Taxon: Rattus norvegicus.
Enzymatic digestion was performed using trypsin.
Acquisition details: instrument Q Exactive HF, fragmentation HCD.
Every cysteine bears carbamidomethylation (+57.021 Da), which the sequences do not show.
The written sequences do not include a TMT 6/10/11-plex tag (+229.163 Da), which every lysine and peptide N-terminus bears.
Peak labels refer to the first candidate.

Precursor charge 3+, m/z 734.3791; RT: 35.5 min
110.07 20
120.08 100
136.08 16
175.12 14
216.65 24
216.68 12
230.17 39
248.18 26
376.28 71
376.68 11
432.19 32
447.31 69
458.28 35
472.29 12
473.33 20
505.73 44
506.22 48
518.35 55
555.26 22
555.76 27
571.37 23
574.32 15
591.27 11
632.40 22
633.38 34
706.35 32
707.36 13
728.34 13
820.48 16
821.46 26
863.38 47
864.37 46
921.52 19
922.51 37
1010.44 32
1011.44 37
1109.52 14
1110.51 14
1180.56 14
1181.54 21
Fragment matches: 376.28 [y1 +K], 447.31 [y2 +A], 518.35 [y3 +A], 632.40 [y4 +N], 820.48 [y6 +ST], 921.52 [y7 +T], 864.37 [b5], 1011.44 [b6 +F], 1110.51 [b7 +V], 1181.54 [b8 +A], 120.08 [imm F], 230.17 [whole tag]
Candidate sequences:
1. M[Oxidation]DENEFVAVTSTNAAK (high)
Precursor error: +3.1 ppm; Explained intensity: 43%; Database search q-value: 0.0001; Neutral mass: 2200.115 Da; Stretches of unproven order: M1-E5, S11-T12